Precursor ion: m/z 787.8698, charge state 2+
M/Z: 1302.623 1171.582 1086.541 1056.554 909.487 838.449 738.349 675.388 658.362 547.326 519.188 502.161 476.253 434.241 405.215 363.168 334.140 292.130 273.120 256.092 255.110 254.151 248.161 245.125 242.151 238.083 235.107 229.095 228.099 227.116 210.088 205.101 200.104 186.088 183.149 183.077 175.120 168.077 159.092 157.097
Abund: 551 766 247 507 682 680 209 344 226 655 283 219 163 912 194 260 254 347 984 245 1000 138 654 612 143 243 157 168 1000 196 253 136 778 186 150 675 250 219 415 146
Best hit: (cam)-NTMDFAYQLWTK
Estimated probability: 60%
Competing matches: none of these (40%)
Measured neutral mass: 1573.725 Da
Assigned peaks:
159.092  W immonium
235.107  int AY
242.151  int QL
245.125  a2
248.161  y2
255.110  b2-18
256.092  b2-17
273.120  b2
292.130  int YQ
334.140  int DFA
363.168  int AYQ
405.215  int YQL
434.241  y3
476.253  int AYQL
502.161  b4-17
519.188  b4
547.326  y4
658.362  y5-17
675.388  y5
838.449  y6
909.487  y7
1056.554  y8
1171.582  y9
1302.623  y10

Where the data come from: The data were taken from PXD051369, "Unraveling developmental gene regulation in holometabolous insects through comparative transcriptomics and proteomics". The biological source of the sample is Bombyx mori. Recorded for this sample: material: whole animal; time: pupa, day 3 post-pupation; stage: pupa. The sample was digested using trypsin. The peptide ions were fragmented by HCD; the mass spectrometer was Orbitrap Exploris 480.